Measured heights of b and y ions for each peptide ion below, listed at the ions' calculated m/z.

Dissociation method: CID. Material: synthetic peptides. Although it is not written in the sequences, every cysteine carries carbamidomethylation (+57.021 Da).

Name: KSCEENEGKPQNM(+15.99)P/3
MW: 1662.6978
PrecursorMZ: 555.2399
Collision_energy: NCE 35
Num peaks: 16
263.106 1 y2+
377.149 2 y3+
394.192 1 y7++
439.171 7 b7++
467.682 5 b8++
505.208 2 y4+
531.730 15 b9++
602.260 9 y5+
634.250 2 b5+
644.285 6 b11++
701.307 17 b12++
748.293 2 b6+
774.825 100 b13++
787.377 5 y7+
877.336 2 b7+
934.357 2 b8+

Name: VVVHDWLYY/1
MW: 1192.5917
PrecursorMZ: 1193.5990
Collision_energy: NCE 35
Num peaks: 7
435.271 3 b4+
550.298 14 b5+
736.378 31 b6+
849.462 74 b7+
896.394 15 y6+
995.462 11 y7+
1012.525 100 b8+

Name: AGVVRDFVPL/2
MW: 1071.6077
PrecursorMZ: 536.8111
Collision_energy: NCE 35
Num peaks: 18
228.134 24 b3+
229.155 26 y2+
299.669 17 b6++
327.203 23 b4+
328.223 5 y3+
422.737 2 b8++
423.248 11 y7++
471.264 7 b9++
472.782 14 y8++
475.292 5 y4+
483.304 2 b5+
501.293 3 y9++
590.318 9 y5+
598.331 2 b6+
745.399 3 b7+
746.420 100 y6+
844.468 50 b8+
845.488 75 y7+

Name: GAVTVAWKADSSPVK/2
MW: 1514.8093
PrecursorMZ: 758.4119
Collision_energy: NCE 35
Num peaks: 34
228.134 1 b3+
246.181 2 y2+
329.182 6 b4+
343.234 13 y3+
416.232 2 y8++
428.250 5 b5+
430.266 8 y4+
499.287 12 b6+
500.267 5 b10++
509.272 3 y9++
517.298 49 y5+
543.783 3 b11++
544.790 7 y10++
587.299 6 b12++
594.325 21 y11++
632.325 19 y6+
635.825 15 b13++
644.848 57 y12++
685.367 25 b7+
694.383 34 y13++
703.362 54 y7+
729.901 48 y14++
813.462 9 b8+
831.457 45 y8+
884.499 15 b9+
999.526 64 b10+
1017.536 80 y9+
1086.558 7 b11+
1088.573 100 y10+
1173.590 11 b12+
1187.642 18 y11+
1288.690 13 y12+
1369.711 12 b14+
1387.758 4 y13+

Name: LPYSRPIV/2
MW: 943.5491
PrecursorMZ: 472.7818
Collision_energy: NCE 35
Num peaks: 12
211.144 6 b2+
328.223 2 y3+
357.700 3 b6++
367.713 7 y6++
374.207 2 b3+
414.242 10 b7++
416.240 100 y7++
484.324 2 y4+
571.356 12 y5+
617.341 4 b5+
734.420 26 y6+
831.472 6 y7+

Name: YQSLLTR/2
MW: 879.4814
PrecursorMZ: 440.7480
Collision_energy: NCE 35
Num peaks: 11
175.119 1 y1+
276.167 8 y2+
292.129 63 b2+
359.216 2 y6++
379.161 4 b3+
389.251 9 y3+
492.245 1 b4+
502.335 12 y4+
589.367 100 y5+
605.329 1 b5+
717.425 3 y6+

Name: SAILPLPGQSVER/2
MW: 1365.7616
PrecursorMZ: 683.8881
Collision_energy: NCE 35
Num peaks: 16
272.160 16 b3+
385.245 18 b4+
386.701 5 y7++
482.297 3 b5+
490.262 1 y4+
491.769 25 y9++
548.311 29 y10++
595.381 13 b6+
604.854 3 y11++
640.372 2 y12++
675.342 3 y6+
772.395 30 y7+
885.479 3 y8+
982.532 100 y9+
1095.616 4 y10+
1192.657 1 b12+

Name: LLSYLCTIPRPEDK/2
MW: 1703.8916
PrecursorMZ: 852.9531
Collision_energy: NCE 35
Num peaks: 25
262.140 2 y2+
314.207 1 b3+
477.271 5 b4+
478.264 1 y8++
488.235 7 y4+
558.279 2 y9++
590.355 4 b5+
614.821 4 y10++
644.336 6 y5+
696.353 8 y11++
722.387 2 b12++
739.869 34 y12++
741.389 100 y6+
750.385 2 b6+
779.900 2 b13++
796.411 6 y13++
955.521 20 y8+
964.517 4 b8+
1115.551 39 y9+
1217.671 11 b10+
1228.635 15 y10+
1391.699 2 y11+
1443.766 6 b12+
1478.731 6 y12+
1558.793 8 b13+

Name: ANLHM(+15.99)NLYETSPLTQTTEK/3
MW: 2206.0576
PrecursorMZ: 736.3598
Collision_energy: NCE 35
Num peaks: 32
276.155 1 y2+
377.203 3 y3+
405.700 1 b7++
459.251 30 y8++
478.251 6 y4+
487.232 3 b8++
502.767 7 y9++
551.753 7 b9++
553.290 7 y10++
602.277 17 b10++
606.309 6 y5+
617.812 2 y11++
645.793 50 b11++
697.309 1 b6+
699.343 4 y12++
707.357 15 y6+
750.861 4 b13++
801.385 8 b14++
810.393 6 b7+
820.441 5 y7+
865.414 6 b15++
915.938 5 b16++
917.494 100 y8+
966.462 3 b17++
973.456 7 b8+
1004.526 12 y9+
1030.983 6 b18++
1102.499 5 b9+
1105.573 8 y10+
1203.546 3 b10+
1234.616 3 y11+
1290.578 10 b11+

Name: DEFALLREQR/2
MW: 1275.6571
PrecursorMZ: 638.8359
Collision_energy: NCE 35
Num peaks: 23
245.077 6 b2+
303.178 48 y2+
351.206 2 y5++
392.145 8 b3+
407.748 2 y6++
423.229 2 b7++
432.220 6 y3+
443.267 4 y7++
463.182 9 b4+
487.751 2 b8++
516.801 72 y8++
551.780 4 b9++
576.266 6 b5+
581.322 100 y9++
588.321 4 y4+
689.350 2 b6+
701.405 2 y5+
814.489 2 y6+
845.452 7 b7+
885.526 2 y7+
974.494 63 b8+
1032.595 2 y8+
1102.553 11 b9+